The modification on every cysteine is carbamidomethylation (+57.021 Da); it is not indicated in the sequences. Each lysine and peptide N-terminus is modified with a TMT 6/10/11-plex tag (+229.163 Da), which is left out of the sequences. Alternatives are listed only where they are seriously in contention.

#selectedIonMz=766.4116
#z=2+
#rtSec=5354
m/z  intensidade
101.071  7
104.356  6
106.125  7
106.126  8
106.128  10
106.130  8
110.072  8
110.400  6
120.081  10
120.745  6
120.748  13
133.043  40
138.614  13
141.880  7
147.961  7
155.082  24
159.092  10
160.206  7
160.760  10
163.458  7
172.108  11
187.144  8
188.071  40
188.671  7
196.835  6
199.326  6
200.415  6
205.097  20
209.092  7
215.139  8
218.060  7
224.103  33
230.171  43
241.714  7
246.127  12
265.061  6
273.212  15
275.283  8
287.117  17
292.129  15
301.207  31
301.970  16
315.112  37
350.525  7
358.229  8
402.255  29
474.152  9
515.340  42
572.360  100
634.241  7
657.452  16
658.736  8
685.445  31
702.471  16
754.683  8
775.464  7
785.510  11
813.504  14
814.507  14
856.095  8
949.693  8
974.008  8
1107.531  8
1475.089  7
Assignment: ATLGLQPGCLSW
How sure: 99%
Next best: n/a
Chemical formula: C66[13C]4H111N16[15N]O19S
Theoretical neutral mass: 1530.8067 Da
Precursor error: +1.2 ppm
Intensity explained: 50%
Bonds covered: 8 of 11
Precursor neutral mass: 1530.809 Da
Order not shown by the fragments: P7-L10
Labelled peaks: 101.071 = Imm-Q, 133.043 = Imm-C(cam), 159.092 = Imm-W, 205.097 = y1, 230.171 = tag ion, 273.212 = a1, 292.129 = y2, 301.207 = b1, 315.112 = internal-PGC, 402.255 = b2, 515.340 = b3, 572.360 = b4, 657.452 = a5, 685.445 = b5, 785.510 = a6, 813.504 = b6, 814.507 = b6 13C

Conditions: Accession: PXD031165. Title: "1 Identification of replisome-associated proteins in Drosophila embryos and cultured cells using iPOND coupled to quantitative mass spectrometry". This sample is of Drosophila melanogaster origin. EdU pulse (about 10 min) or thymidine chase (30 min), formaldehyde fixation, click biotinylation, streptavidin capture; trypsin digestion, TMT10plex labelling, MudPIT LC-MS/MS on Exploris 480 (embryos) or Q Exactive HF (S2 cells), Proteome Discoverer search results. Conditions of this sample: material: whole embryos; time: 3-5 h after egg laying (post-MZT); extract: iPOND streptavidin pull-down of EdU-labelled nascent chromatin; multiplexed conditions: EdU pulse and thymidine chase replicates. The peptides result from digestion with trypsin. Frag. method: HCD.